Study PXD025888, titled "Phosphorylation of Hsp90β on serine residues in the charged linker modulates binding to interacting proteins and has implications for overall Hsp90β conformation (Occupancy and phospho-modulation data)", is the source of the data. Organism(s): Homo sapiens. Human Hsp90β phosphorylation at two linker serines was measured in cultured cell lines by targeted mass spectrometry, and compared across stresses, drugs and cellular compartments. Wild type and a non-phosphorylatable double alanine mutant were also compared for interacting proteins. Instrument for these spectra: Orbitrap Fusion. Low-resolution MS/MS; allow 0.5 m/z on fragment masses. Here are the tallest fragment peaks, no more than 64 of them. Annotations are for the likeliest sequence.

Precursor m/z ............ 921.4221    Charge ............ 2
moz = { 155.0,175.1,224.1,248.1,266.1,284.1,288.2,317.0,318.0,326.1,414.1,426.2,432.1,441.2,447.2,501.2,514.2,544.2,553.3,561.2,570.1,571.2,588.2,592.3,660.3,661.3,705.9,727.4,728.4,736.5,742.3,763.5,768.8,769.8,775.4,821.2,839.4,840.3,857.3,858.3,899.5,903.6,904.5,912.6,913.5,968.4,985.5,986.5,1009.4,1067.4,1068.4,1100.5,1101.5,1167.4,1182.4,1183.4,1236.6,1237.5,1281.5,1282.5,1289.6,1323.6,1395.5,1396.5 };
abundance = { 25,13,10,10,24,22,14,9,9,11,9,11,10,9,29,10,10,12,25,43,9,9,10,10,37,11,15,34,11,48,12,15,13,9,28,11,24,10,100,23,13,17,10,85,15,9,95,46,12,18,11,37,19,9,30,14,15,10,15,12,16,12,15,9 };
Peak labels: 155.0 (y1) | 266.1 (y2-H2O) | 284.1 (y2) | 317.0 (b4) | 414.1 (b5-H2O) | 432.1 (b5) | 447.2 (y3) | 501.2 (b6-H2O) | 544.2 (y4-NH3) | 561.2 (y4) | 588.2 (b7-H2O) | 660.3 (y5) | 661.3 (y5 isotope) | 705.9 (y12++) | 742.3 (b8) | 763.5 (y13++) | 775.4 (y6) | 839.4 (b9-H2O) | 840.3 (b9-H2O isotope) | 857.3 (b9) | 858.3 (b9 isotope) | 912.6 (precursor-H2O++) | 985.5 (y8) | 986.5 (y8 isotope) | 1067.4 (b11) | 1068.4 (b11 isotope) | 1100.5 (y9) | 1101.5 (y9 isotope) | 1182.4 (b12) | 1183.4 (b12 isotope) | 1236.6 (y10) | 1237.5 (y10 isotope) | 1281.5 (b13) | 1282.5 (b13 isotope) | 1323.6 (y11) | 1395.5 (b14) | 1396.5 (b14 isotope)
Candidate: GGSDDSSK(+8.01)DPIDVNYEK(+8.01)
Probability correct: 99%
Elemental formula: C63[13C]12H116N16[15N]4O33; Theoretical neutral mass: 1840.8298 Da; Mass error: -0.1 ppm; Bond coverage: 12 of 16; Taxon: Homo sapiens; Neutral mass: 1840.830 Da